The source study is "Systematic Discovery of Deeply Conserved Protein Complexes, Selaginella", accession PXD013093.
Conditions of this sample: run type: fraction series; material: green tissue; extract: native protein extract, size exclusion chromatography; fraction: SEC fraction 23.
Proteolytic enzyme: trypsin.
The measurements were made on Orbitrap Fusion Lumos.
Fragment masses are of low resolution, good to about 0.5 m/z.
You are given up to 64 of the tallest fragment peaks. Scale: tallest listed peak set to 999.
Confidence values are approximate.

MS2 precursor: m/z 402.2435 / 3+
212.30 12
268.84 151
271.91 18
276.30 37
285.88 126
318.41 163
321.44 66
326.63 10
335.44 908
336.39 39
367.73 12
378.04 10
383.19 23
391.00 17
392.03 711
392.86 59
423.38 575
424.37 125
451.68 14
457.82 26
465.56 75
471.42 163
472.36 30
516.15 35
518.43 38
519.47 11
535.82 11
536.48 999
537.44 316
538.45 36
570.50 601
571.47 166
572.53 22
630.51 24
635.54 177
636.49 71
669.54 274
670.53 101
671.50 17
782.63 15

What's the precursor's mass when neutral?
Neutral mass = 3 × (m/z − 1.00728) = 1203.709 Da.

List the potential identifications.
RVSQVVLFTR (99%)

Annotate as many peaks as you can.
276.30 y2
423.38 y3
536.48 y4
268.84 y4^2
635.54 y5
318.41 y5^2
471.42 b4
570.50 b5
285.88 b5^2
669.54 b6
335.44 b6^2
782.63 b7
392.03 b7^2
465.56 b8^2
518.43 y4-H2O
424.37 y3 isotope
472.36 b4 isotope
519.47 y4-H2O isotope
537.44 y4 isotope
571.47 b5 isotope
636.49 y5 isotope
670.53 b6 isotope

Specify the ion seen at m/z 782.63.
What appears at m/z 782.63 is b7, namely the first 7 residues (RVSQVVL), charge 1+.

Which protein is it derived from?
long-chain-alcohol oxidase (SELMODRAFT_116855, D8SH84), residues 483 to 492 (not unique: other genes encoding it, 2).

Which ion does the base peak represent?
Ion y4 is the peak at m/z 536.48: the last 4 residues (LFTR), charge 1+.

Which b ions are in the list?
b4, b5, b6, b7 and b8.